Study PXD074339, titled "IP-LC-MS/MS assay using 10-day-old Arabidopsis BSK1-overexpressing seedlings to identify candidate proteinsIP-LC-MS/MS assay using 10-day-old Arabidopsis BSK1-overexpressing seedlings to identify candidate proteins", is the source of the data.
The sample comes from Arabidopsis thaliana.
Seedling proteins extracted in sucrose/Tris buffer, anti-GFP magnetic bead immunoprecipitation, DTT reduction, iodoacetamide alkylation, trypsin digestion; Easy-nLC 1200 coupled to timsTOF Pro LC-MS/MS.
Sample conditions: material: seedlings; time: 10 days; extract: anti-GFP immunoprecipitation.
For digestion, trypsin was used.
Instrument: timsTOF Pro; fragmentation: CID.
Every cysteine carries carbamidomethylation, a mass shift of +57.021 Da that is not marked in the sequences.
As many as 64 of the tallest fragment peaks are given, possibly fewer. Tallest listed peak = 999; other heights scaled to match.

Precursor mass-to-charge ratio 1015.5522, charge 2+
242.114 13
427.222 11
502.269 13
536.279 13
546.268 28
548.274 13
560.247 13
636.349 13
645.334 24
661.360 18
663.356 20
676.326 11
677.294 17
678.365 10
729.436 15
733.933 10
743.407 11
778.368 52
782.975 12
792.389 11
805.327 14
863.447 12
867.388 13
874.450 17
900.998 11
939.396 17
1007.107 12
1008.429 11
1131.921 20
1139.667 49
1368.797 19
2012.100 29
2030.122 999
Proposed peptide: ETLGYVDIPVVDVVNNKR - 60%
Observed mass: 2029.090 Da
Assigned peaks: 645.334 is b6-H2O; 729.436 is y6; 733.933 is y13^2+; 778.368 is b7; 1139.667 is y10